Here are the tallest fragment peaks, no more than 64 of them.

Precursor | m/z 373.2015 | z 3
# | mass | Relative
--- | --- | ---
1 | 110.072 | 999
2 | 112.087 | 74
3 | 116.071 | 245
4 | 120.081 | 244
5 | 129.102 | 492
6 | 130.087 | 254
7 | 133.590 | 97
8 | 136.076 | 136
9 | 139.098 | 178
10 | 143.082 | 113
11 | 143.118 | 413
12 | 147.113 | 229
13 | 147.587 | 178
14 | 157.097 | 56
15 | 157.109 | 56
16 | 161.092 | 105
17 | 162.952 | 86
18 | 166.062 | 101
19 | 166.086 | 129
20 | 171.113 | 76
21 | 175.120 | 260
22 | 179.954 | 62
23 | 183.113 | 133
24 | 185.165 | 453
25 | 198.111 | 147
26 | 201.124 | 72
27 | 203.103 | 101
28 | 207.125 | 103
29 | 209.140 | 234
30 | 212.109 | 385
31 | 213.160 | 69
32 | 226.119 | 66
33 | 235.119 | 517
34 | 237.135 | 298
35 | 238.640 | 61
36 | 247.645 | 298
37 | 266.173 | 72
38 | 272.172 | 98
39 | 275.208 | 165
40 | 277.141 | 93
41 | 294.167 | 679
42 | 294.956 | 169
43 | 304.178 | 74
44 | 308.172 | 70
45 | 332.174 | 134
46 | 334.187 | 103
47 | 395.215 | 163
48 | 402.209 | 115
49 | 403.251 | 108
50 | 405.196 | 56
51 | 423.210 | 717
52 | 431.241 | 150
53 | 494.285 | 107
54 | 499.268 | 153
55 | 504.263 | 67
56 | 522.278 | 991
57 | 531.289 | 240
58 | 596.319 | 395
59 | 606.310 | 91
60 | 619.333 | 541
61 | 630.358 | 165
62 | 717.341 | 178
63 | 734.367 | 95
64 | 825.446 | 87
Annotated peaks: immonium H = 110.072, immonium R-NH3 = 112.087, immonium F = 120.081, b2(2+) = 147.587, y1 = 166.086, b3-H2O(2+) = 203.103, int. PH-CO = 207.125, int. HV-CO = 209.140, b3(2+) = 212.109, int. PH = 235.119, int. HV = 237.135, a2 = 266.173, b2-NH3 = 277.141, b2 = 294.167, int. PPH = 332.174, int. PHV = 334.187, a3 = 395.215, b3-H2O = 405.196, b3 = 423.210, int. VPPH = 431.241, a4 = 494.285, y4 = 499.268, b4-H2O = 504.263, b4 = 522.278, y5 = 596.319, b5 = 619.333
ID: RHEVPPHVF
Confidence: 0.99
Could also be: n/a
Monoisotopic mass: 1116.5829 Da; Share of listed intensity explained: 57%; Measured neutral mass: 1116.583 Da

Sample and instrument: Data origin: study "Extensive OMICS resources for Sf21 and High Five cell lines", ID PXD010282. The study covers Spodoptera frugiperda and Trichoplusia ni. Sample conditions: strain: Sf21; material: cells; extract: tryptic peptides, high pH reversed-phase prefractionated; method: MaxQuant Andromeda peak list, HCD FTMS. Enzymatic digestion was performed using trypsin. Peaks come from MaxQuant's processed lists, in which most multiply charged fragments are given as 1+.